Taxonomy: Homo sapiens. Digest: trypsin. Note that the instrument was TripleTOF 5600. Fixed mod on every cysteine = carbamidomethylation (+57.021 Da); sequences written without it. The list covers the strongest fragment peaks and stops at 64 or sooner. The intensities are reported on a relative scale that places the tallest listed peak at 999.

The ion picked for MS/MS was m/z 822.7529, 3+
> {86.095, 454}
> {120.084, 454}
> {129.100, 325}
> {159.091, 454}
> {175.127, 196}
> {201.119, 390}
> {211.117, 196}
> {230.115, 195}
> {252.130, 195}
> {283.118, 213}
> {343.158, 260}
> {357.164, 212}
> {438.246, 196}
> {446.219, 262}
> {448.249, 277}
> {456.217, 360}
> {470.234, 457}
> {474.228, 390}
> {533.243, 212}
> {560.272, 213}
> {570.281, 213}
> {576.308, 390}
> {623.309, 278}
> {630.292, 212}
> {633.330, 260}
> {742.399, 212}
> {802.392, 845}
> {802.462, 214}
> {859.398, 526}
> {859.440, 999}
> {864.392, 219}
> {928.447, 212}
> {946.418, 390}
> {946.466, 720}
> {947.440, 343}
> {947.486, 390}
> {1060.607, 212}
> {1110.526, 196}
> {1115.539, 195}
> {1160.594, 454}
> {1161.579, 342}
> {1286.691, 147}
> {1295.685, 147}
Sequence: GESTVLSFVSWLTLSGPEQSSVR 90%
Molecular formula: C109H172N28O37
Monoisotopic mass: 2465.2438 Da
Precursor mass error: -2.8 ppm
Matched intensity: 40%
Cleavages seen: 7 of 22
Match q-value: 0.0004
Precursor neutral mass: 2465.237 Da
Peaks accounted for: y4 448.25 | y5 +Q 576.31 | y7 +PE 802.39 | y8 +G 859.44 | y9 +S 946.47 | y11 +TL 1160.59 | b5 474.23 | y9-H2O 928.45 | b5-H2O 456.22 | imm. L/I 86.10 | imm. W 159.09